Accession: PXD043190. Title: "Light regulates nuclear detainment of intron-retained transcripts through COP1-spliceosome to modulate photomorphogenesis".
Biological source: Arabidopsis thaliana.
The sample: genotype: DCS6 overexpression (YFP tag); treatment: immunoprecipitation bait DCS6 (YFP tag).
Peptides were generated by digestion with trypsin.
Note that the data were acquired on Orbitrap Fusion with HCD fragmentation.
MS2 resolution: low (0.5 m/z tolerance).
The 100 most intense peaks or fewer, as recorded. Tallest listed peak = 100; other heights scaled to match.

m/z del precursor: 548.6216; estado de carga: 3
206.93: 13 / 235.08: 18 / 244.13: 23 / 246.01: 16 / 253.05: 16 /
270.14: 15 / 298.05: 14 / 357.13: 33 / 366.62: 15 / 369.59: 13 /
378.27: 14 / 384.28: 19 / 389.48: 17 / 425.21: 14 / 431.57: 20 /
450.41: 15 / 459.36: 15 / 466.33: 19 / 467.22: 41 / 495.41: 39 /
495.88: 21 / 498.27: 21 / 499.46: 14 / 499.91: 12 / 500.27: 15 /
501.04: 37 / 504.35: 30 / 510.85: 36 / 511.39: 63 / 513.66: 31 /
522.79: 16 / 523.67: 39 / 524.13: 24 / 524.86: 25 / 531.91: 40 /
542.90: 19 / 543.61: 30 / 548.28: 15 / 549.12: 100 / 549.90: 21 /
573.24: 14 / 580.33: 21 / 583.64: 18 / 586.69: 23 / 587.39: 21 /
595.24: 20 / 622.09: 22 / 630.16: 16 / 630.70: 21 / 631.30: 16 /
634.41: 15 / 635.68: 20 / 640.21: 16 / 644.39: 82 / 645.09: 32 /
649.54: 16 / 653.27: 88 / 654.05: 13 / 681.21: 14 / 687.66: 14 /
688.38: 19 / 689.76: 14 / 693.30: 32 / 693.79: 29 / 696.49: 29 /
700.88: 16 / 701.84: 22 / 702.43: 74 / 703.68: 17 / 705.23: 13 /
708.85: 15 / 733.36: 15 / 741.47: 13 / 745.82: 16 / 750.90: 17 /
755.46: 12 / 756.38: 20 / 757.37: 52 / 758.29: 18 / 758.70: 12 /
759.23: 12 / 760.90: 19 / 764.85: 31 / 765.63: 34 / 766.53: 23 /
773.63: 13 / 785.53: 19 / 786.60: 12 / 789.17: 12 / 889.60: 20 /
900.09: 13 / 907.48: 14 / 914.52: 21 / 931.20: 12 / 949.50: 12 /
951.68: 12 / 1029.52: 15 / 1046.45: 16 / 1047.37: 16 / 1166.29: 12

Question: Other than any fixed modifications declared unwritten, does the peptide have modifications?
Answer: No reportable modification.

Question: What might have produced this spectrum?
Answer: IKDKLPGHHNHNHP
Confidence: 0.99

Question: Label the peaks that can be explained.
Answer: 253.05 [y2] | 504.35 [y4] | 755.46 [y6] | 949.50 [y8] | 1046.45 [y9] | 523.67 [y9++] | 644.39 [y11++] | 701.84 [y12++] | 357.13 [b3] | 889.60 [b8] | 513.66 [b9++] | 696.49 [b12++] | 764.85 [b13++] | 235.08 [y2-H2O] | 580.33 [y10++ or b5-H2O] | 542.90 [parent-H2O+++]

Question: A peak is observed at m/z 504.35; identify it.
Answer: The peak at m/z 504.35 is assigned to y4, which represents the last 4 residues (HNHP), charge 1+.

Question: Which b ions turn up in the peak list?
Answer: b3, b8, b9, b12 and b13.

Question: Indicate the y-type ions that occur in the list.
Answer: y2, y4, y6, y8, y9, y11 and y12.

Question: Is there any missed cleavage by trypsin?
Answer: It contains 2, located after K2 and K4.